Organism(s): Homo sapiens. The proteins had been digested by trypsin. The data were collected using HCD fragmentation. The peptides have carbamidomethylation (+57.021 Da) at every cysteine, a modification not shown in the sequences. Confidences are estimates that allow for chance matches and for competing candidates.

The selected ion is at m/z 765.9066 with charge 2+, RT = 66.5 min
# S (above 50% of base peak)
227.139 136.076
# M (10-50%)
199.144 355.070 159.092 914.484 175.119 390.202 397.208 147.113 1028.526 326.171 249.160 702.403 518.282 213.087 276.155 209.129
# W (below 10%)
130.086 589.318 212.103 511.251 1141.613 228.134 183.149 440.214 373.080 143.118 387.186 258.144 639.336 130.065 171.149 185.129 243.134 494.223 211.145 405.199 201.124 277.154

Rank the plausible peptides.
(ac)-LAYINPDLALEEK
Probability correct: 0.99

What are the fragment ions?
130.086 (y1-NH3+); 136.076 (immonium Y); 147.113 (y1+); 185.129 (internal LA); 199.144 (a2+); 209.129 (b2-H2O+); 212.103 (internal NP); 213.087 (internal PD); 227.139 (b2+); 228.134 (internal IN); 243.134 (internal LE); 249.160 (internal YI-CO); 258.144 (y2-H2O+); 276.155 (y2+); 277.154 (internal YI); 326.171 (internal PDL); 387.186 (y3-H2O+); 390.202 (b3+); 397.208 (internal PDLA); 405.199 (y3+); 440.214 (internal INPD); 518.282 (y4+); 589.318 (y5+); 639.336 (internal PDLALE); 702.403 (y6+); 914.484 (y8+); 1028.526 (y9+); 1141.613 (y10+)

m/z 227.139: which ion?
The peak at m/z 227.139 comes from b2+, that is, the first 2 residues (LA), charge 1+.

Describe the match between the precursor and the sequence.
m/z calculated: 765.9061. Resulting error: +0.6 ppm.

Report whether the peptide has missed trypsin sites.
None.